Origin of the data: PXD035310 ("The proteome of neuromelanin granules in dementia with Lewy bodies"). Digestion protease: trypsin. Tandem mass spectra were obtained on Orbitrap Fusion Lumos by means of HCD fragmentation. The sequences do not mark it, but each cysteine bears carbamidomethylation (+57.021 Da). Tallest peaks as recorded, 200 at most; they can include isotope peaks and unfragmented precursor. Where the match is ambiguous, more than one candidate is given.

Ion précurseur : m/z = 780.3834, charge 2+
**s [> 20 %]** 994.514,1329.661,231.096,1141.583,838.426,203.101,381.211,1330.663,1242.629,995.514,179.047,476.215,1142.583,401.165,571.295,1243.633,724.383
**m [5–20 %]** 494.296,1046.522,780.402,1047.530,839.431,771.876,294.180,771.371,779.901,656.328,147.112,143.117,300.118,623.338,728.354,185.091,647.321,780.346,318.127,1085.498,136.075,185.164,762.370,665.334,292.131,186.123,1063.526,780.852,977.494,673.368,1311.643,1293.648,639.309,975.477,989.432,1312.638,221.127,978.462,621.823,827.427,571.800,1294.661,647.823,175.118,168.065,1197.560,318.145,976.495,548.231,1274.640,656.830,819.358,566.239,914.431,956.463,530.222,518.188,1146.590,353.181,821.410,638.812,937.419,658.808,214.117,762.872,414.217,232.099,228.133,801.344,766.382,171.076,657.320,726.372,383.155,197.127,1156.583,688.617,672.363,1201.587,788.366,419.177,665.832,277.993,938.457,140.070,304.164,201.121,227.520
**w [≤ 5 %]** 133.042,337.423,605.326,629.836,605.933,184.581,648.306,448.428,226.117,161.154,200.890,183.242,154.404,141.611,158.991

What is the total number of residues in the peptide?
The peptide is 13 residues long.

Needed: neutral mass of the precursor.
It is 1558.752 Da, since (m/z − 1.00728) × 2 gives that value.

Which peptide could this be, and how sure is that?
  TESTFK[+27.9949]NTEISFK - 90%

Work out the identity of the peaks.
147.112 [y1]; 201.121 [int. IS]; 203.101 [a2]; 231.096 [b2]; 232.099 [b2 13C]; 294.180 [y2]; 300.118 [b3-H2O]; 304.164 [int. FK[+27.9949]]; 318.127 [b3]; 381.211 [y3]; 401.165 [b4-H2O]; 419.177 [b4]; 494.296 [y4]; 548.231 [b5-H2O]; 566.239 [b5]; 571.295 [y9 2+]; 571.800 [y9 2+ 13C]; 605.326 [y5-H2O]; 621.823 [y10 2+]; 623.338 [y5]; 656.328 [y11-H2O 2+]; 656.830 [y11-H2O 2+ 13C]; 665.334 [y11 2+]; 665.832 [y11 2+ 13C]; 724.383 [y6]; 771.371 [precursor-H2O 2+]; 771.876 [precursor-H2O 2+ 13C]; 838.426 [y7]; 839.431 [y7 13C]; 937.419 [b8]; 976.495 [y8-H2O]; 977.494 [y8-NH3]; 994.514 [y8]; 995.514 [y8 13C]; 1141.583 [y9]; 1142.583 [y9 13C]; 1242.629 [y10]; 1243.633 [y10 13C]; 1311.643 [y11-H2O]; 1312.638 [y11-H2O 13C]; 1329.661 [y11]; 1330.663 [y11 13C]

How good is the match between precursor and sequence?
Against the calculated m/z of 780.3830, the error is +0.5 ppm.

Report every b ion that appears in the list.
b2, b3, b4, b5 and b8.

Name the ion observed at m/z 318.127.
m/z 318.127, ion b3, the first 3 residues (TES), charge 1+.

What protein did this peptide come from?
Myelin P2 protein (PMP2, P02689), residues 54 to 66.